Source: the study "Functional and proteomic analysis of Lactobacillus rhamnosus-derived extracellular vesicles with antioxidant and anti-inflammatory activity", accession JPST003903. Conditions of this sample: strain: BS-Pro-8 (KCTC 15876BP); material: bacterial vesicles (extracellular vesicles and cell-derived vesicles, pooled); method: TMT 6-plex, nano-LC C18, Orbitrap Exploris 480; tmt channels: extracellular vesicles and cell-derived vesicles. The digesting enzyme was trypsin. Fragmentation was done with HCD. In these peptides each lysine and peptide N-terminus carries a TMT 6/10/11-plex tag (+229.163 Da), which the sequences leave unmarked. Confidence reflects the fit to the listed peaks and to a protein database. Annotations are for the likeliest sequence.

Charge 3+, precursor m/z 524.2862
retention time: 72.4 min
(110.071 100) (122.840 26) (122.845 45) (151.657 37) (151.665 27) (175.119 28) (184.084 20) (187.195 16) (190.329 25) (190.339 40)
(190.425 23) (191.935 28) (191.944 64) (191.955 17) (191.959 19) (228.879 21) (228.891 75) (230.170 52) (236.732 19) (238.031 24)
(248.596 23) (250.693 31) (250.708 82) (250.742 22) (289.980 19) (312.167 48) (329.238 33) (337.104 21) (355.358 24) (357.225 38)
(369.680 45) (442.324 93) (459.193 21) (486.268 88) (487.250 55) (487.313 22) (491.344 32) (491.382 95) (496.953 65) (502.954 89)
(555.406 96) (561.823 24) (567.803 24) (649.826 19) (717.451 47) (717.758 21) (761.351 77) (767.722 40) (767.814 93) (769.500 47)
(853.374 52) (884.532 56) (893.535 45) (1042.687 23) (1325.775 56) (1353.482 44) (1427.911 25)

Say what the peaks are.
110.07: imm. H
175.12: y1
230.17: tag ion
329.24: b1
357.23: y3-CH4SO
442.32: b2
459.19: y7(2+)
486.27: y4-CH4SO
502.95: parent-CH4SO(3+)
555.41: b3
769.50: b5
853.37: y7-CH4SO
884.53: b6

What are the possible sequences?
VLIVDDHEM(+15.99)VR
Assignment confidence: confident
Other contenders: none in contention

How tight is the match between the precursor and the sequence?
Calculation gives m/z 524.2869, hence an error of -1.3 ppm.

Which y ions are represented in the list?
y1 and y7.

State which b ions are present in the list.
b1, b2, b3, b5 and b6.